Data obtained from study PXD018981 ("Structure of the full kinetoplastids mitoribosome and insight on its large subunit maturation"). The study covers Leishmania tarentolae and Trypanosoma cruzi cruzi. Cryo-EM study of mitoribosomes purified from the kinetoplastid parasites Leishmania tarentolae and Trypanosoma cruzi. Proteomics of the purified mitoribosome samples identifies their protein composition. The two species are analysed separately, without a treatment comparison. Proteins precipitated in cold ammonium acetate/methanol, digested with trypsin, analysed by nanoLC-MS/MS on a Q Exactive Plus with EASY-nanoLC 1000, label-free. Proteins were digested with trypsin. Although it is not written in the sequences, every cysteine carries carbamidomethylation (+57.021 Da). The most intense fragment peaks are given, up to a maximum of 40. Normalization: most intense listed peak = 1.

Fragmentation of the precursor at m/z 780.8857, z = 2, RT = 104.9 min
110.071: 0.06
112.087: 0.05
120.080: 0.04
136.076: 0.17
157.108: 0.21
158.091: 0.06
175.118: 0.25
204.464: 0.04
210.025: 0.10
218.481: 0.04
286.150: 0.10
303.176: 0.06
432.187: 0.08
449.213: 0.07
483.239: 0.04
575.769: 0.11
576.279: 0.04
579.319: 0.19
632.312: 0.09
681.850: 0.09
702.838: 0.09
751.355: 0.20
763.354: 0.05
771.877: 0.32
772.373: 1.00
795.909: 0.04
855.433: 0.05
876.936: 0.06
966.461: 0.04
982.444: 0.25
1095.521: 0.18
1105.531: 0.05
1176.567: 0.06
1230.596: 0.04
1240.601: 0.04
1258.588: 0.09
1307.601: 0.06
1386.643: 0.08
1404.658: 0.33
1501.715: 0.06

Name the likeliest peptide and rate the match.
RPMASYFELYQR
Confidence: 99%

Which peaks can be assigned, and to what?
imm R-NH3 = 112.087, imm F = 120.080, imm Y = 136.076, y(1)-H2O = 157.108, y(1)-NH3 = 158.091, y(1) = 175.118, y(2)-NH3 = 286.150, y(2) = 303.176, y(3)-NH3 = 449.213, y(4) = 579.319, y(11) 2+ = 702.838, prec-H2O 2+ = 771.877, prec-NH3 2+ = 772.373, y(6) = 855.433, b(8) = 982.444, b(9) = 1095.521, y(8) = 1105.531, y(9) = 1176.567, a(10) = 1230.596, b(10) = 1258.588, y(10) = 1307.601, b(11) = 1386.643, y(11) = 1404.658

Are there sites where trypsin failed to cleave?
Missed cleavages: none.

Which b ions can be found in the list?
b8, b9, b10 and b11.

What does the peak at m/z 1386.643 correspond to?
At m/z 1386.643 the ion is b(11), which denotes the first 11 residues (RPMASYFELYQ), charge 1+.

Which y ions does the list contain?
y1, y2, y4, y6, y8, y9, y10 and y11.